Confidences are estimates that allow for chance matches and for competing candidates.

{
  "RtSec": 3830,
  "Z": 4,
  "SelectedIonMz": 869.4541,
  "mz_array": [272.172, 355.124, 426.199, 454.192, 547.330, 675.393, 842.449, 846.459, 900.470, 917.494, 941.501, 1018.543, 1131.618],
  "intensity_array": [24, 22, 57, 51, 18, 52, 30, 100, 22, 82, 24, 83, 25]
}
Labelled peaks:
272.172	y2
355.124	b4
426.199	a5
454.192	b5
547.330	y4
675.393	y6
842.449	b8
846.459	y8
900.470	y9-17
917.494	y9
941.501	b9
1018.543	y10
1131.618	y11
Sequence: [-17.0265]-QADGVFKLVTNEETHYSKTVIITAGNGAFKPR
Estimated confidence: probable, 90%
PTMs: cyclisation to pyroglutamate on the N-terminus | Chemical formula: C156H244N42O48 | Cleavages seen: 11 of 31 | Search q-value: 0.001 | Order not shown by the fragments: Q1-G4, F6-L8, T10-I21, G25-N26, G27-A28, F29-K30, P31-R32

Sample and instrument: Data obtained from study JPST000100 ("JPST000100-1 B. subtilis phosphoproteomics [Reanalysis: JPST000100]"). Taxon: Bacillus subtilis. Conditions of this sample: extract: phosphopeptide enrichment. Proteins were digested with trypsin. The instrument in this experiment was TripleTOF 5600.